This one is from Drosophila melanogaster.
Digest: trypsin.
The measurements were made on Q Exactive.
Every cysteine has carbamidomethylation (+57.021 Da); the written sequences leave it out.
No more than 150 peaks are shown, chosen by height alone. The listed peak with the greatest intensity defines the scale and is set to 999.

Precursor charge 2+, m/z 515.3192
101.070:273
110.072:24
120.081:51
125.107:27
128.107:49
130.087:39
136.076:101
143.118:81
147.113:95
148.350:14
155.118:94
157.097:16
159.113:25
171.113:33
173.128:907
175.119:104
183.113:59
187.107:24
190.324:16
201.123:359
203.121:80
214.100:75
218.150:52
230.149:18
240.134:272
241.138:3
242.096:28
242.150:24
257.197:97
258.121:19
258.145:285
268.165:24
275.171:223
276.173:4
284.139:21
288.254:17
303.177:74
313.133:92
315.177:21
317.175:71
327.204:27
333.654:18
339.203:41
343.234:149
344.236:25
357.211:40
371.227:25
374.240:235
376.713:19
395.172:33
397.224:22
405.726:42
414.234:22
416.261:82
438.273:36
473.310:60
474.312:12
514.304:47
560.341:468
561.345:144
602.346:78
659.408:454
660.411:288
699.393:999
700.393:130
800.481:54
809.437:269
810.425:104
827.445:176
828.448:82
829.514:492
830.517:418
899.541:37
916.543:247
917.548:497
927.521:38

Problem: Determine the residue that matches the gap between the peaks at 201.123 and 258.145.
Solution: The residue matching the gap of 57.022 is glycine (G), residue mass 57.021.

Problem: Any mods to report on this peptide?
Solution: No, none.

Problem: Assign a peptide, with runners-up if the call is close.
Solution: LSGLVSVVGAK
Match confidence: 99%

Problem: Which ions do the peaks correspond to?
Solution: y1-NH3 at 130.087, internal GL-CO at 143.118, y1 at 147.113, internal VG at 157.097, internal VS-CO at 159.113, internal GL at 171.113, a2 at 173.128, b2-H2O at 183.113, internal VS at 187.107, b2 at 201.123, y2 at 218.150, a3 at 230.149, b3-H2O at 240.134, b3-H2O 13C at 241.138, b3 at 258.145, y3 at 275.171, y3 13C at 276.173, internal VVGA at 327.204, a4 at 343.234, a4 13C at 344.236, y4-NH3 at 357.211, b4 at 371.227, y4 at 374.240, y5 at 473.310, y5 13C at 474.312, y6 at 560.341, y6 13C at 561.345, y7 at 659.408, y7 13C at 660.411, y9 at 829.514, y9 13C at 830.517, y10 at 916.543

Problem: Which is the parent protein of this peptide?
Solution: Uncharacterized protein, isoform B (Dmel\CG15824, Q9VPV1), residues 875 to 885.

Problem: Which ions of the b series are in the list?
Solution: b2, b3 and b4.